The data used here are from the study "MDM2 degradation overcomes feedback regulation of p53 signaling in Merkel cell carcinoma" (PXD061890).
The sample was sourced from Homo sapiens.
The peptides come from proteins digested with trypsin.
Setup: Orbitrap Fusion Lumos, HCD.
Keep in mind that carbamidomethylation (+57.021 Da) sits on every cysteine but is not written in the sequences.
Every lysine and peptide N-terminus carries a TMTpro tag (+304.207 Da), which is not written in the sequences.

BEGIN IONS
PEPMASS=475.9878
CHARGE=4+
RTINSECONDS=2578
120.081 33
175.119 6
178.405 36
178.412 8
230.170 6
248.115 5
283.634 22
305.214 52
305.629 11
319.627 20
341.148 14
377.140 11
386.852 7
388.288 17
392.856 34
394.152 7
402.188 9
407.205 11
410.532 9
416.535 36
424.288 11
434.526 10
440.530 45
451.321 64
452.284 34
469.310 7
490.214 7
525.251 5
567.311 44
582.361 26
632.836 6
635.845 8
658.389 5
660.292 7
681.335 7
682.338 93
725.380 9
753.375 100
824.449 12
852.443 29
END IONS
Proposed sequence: FDDAVVQSDMK with a calcium ion in place of two protons (+37.947 Da) (unlocalised)
Certainty: 0.90
Species: Homo sapiens
Precursor neutral mass: 1899.922 Da
Annotated peaks: 120.081: imm F; 305.214: intact tag; 424.288: a1; 451.321: y1; 452.284: b1; 525.251: y6(2+); 567.311: b2; 582.361: y2; 682.338: b3; 725.380: a4; 753.375: b4; 824.449: a5; 852.443: b5